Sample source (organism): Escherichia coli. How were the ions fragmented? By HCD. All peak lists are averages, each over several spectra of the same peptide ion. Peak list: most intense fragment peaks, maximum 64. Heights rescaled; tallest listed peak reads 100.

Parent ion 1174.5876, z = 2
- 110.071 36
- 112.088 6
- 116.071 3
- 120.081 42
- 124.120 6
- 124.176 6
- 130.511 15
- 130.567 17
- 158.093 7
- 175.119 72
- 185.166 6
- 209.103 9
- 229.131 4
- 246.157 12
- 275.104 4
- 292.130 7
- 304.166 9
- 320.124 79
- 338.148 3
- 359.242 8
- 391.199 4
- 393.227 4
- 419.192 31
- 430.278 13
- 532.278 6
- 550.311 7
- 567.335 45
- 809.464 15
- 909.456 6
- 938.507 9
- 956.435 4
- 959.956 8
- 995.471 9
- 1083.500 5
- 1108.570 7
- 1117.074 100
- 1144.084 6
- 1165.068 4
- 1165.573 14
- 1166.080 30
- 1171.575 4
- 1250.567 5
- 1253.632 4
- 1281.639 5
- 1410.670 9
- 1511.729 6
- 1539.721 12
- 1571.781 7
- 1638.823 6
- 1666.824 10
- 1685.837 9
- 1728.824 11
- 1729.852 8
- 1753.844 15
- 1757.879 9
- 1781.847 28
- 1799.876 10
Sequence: DGFVIAGGGGMVVVEELEHALAR with a sodium ion in place of a proton (+21.982 Da) (unlocalised)
Confidence: 90%
Organism: Escherichia coli
Assignments: 110.071 imm(H) | 112.088 imm(R-NH3) | 120.081 imm(F) | 158.093 y1-NH3 | 175.119 y1 | 209.103 int HA | 229.131 y2-NH3 | 246.157 y2 | 304.166 int GFV | 338.148 int EHA | 359.242 y3 | 393.227 int HALA | 430.278 y4 | 550.311 y5-NH3 | 567.335 y5 | 809.464 y7 | 938.507 y8 | 959.956 b19(2+) | 995.471 b20(2+) | 1083.500 b12 | 1165.573 prec-H2O(2+) | 1166.080 prec-NH3(2+) | 1253.632 a14 | 1281.639 b14 | 1410.670 b15 | 1511.729 a16 | 1539.721 b16 | 1753.844 a18 | 1781.847 b18